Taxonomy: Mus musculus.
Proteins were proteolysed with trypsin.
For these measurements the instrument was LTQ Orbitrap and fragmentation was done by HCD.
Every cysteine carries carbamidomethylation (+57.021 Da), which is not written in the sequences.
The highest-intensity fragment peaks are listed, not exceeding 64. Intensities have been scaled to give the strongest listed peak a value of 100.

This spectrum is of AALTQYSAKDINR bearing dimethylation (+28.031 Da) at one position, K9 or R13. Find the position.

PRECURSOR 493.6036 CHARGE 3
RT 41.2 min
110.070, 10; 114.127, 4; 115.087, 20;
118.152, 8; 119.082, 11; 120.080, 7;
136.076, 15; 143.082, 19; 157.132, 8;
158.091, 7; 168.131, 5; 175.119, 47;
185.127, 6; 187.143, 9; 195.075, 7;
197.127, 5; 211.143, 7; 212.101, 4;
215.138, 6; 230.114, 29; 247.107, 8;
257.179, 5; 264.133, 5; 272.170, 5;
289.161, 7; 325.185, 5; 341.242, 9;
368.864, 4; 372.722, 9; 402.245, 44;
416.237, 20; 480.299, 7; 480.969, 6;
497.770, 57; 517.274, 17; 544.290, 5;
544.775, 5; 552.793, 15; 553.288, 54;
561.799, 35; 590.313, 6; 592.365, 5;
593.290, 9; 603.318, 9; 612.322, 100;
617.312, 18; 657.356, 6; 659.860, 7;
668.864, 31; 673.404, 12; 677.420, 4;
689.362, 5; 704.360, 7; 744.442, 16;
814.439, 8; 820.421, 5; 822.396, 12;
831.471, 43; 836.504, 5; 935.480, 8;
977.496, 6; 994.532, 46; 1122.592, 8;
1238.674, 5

ion(s): y1 at 175.119, y3 at 402.245 and y4 at 517.274 | fits: K9 | does not fit: R13. Site = K9; peptide = AALTQYSAK(me2)DINR.

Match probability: 0.90
Marked peaks: [(175.12, "y1"), (289.16, "y2"), (402.25, "y3"), (517.27, "y4"), (673.40, "y5"), (744.44, "y6"), (372.72, "y6^2"), (831.47, "y7"), (416.24, "y7^2"), (994.53, "y8"), (497.77, "y8^2"), (1122.59, "y9"), (561.80, "y9^2"), (612.32, "y10^2"), (668.86, "y11^2"), (143.08, "b2"), (158.09, "y1-17"), (814.44, "y7-17"), (552.79, "y9-18^2"), (553.29, "y9-17^2"), (603.32, "y10-18^2"), (659.86, "y11-18^2"), (115.09, "a2"), (157.13, "internal AL-28"), (185.13, "internal AL"), (187.14, "internal LT-28"), (197.13, "internal LT-18"), (212.10, "internal TQ-18"), (215.14, "internal LT"), (230.11, "internal TQ"), (136.08, "immonium Y")]